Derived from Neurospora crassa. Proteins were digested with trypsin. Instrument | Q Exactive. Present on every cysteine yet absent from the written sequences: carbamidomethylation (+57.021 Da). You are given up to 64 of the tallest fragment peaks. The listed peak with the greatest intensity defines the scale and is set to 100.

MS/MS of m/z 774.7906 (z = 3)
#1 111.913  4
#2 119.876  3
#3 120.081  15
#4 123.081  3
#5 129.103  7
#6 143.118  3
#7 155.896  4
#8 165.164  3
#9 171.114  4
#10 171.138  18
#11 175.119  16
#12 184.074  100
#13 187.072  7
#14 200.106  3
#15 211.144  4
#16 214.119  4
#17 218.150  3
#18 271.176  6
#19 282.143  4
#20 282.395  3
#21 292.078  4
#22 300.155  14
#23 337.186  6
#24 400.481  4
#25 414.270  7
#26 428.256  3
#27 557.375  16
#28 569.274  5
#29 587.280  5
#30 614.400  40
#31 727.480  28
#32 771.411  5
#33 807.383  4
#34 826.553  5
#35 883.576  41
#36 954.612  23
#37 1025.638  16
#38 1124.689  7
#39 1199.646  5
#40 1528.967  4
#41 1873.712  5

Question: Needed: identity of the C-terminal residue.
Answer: Arginine, R.

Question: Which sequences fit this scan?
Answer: EGLMGVAIISGVAVAAGVIGGVLLR
Conf.: almost certain
Also possible: nothing close

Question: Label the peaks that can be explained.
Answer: 143.118 -> int(GL-CO), 171.114 -> int(GL), 175.119 -> y1, 187.072 -> b2, 214.119 -> int(GGV), 271.176 -> y2-NH3, 282.143 -> b3-H2O, 300.155 -> b3, 557.375 -> y5, 569.274 -> b6-H2O, 587.280 -> b6, 614.400 -> y6, 727.480 -> y7, 771.411 -> b8, 826.553 -> y8, 883.576 -> y9, 954.612 -> y10, 1025.638 -> y11